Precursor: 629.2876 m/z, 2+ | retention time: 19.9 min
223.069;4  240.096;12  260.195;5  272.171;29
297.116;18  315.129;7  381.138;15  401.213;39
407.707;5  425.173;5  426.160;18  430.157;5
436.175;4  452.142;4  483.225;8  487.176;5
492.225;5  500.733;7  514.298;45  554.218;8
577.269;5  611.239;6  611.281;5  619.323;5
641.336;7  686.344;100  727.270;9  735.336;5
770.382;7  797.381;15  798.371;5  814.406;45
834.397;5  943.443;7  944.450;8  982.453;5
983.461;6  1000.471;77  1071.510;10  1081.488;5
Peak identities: y2 at 272.171, y3 at 401.213, y4 at 514.298, y6 at 686.344, y7 at 814.406, y7(2+) at 407.707, y8 at 943.443, y9 at 1000.471, y9(2+) at 500.733, y10 at 1071.510, b3 at 315.129, y7-17 at 797.381, y9-18 at 982.453, y9-17(2+) at 492.225, b2-18 at 240.096, b3-18 at 297.116, b4-18 at 426.160, b5-18 at 554.218, b6-18 at 611.239, internal EQGD at 430.157, y9-18 13C at 983.461
Call: [+57.0215]-EAGEQGDIEPR
Certainty: 45%
Alternative assignments: E[+57.0215]AGEQGDIEPR 35%; none of these 20%
Measured neutral mass: 1256.561 Da

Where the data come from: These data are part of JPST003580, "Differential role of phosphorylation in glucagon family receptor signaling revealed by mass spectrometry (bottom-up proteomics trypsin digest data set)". The sample was taken from Homo sapiens. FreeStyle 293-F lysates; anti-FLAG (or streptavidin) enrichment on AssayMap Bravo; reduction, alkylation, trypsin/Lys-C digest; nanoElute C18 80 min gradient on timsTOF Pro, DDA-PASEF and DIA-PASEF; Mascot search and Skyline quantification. Sample conditions: strain: FreeStyle 293-F; material: cells; treatment: biotinylated GCGR agonist; dose: 1 µM; time: 10 min. Digest: trypsin.